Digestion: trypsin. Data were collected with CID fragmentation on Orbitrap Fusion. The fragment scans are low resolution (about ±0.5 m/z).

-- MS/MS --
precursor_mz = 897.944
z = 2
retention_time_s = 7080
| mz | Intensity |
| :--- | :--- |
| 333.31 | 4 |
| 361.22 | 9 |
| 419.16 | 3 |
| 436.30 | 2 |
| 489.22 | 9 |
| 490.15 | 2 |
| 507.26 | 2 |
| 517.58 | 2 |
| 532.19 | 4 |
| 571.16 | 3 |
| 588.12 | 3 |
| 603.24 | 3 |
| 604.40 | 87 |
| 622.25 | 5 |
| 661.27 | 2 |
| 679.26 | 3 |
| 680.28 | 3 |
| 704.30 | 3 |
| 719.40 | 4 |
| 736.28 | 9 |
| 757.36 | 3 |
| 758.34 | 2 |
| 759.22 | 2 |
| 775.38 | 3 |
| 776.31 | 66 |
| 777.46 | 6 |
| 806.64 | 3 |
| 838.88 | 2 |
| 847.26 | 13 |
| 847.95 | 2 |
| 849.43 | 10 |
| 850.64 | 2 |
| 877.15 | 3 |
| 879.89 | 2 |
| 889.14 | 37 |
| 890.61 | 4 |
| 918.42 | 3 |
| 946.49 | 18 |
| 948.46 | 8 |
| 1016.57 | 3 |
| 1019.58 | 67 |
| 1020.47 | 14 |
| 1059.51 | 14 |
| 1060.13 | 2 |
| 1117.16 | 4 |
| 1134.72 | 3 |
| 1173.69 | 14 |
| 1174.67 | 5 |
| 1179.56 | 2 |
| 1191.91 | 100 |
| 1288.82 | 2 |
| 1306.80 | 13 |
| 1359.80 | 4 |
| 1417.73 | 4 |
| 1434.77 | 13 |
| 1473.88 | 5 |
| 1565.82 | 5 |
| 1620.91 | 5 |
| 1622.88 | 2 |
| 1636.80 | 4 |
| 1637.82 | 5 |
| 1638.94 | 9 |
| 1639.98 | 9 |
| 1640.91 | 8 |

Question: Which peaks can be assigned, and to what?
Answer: 333.31 = a1 | 361.22 = b1 | 419.16 = y3-NH3 | 436.30 = y3 | 489.22 = b2 | 490.15 = b2 isotope | 604.40 = b3 | 622.25 = y4 | 661.27 = b4 | 719.40 = y5-NH3 | 736.28 = y5 | 759.22 = b5-NH3 | 776.31 = b5 | 777.46 = b5 isotope | 847.26 = b6 | 849.43 = y6 | 889.14 = precursor-H2O++ | 918.42 = a7 | 946.49 = b7 | 948.46 = y7 | 1019.58 = y8 | 1020.47 = y8 isotope | 1059.51 = b8 | 1134.72 = y9 | 1173.69 = b9 | 1191.91 = y10 | 1306.80 = y11 | 1359.80 = b10 | 1417.73 = y12-NH3 | 1434.77 = y12 | 1473.88 = b11 | 1620.91 = b12

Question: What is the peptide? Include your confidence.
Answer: [TMT6plex]-MQDGDAVINWNFR (confident)